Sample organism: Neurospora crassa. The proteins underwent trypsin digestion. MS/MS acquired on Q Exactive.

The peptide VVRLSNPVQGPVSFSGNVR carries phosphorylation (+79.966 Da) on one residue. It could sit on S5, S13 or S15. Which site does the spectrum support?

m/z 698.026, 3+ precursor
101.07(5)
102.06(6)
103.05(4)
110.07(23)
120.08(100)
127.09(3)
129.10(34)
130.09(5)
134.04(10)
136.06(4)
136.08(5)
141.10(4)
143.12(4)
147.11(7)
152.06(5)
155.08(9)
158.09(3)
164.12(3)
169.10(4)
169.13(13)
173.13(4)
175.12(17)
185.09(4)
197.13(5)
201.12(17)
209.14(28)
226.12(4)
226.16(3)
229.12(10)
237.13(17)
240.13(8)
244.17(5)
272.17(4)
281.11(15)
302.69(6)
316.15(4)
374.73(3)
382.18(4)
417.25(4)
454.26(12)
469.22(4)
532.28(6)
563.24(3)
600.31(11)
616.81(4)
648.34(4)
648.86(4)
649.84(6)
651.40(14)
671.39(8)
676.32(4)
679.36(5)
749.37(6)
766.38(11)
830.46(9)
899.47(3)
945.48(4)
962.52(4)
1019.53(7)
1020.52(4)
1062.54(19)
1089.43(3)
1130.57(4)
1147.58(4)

The modification must be on S5, not on S13, to fit b6 at 749.37, y7 at 766.38 and y10 at 1019.53. The ions y5 at 532.28, y7 at 766.38 and y10 at 1019.53 fit S5 and not S15. S5 is the modified position, so the peptide reads VVRLS(+79.97)NPVQGPVSFSGNVR.

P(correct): 99%
Peak identities: 175.12 y1, 532.28 y5, 679.36 y6, 766.38 y7, 962.52 y9, 1019.53 y10, 1147.58 y11, 749.37 b6, 945.48 b8, 1130.57 b10, 158.09 y1-NH3, 226.16 b4-NH3^2, 651.40 b6-H3PO4, 374.73 b7-H3PO4^2, 101.07 imm(Q), 120.08 imm(F)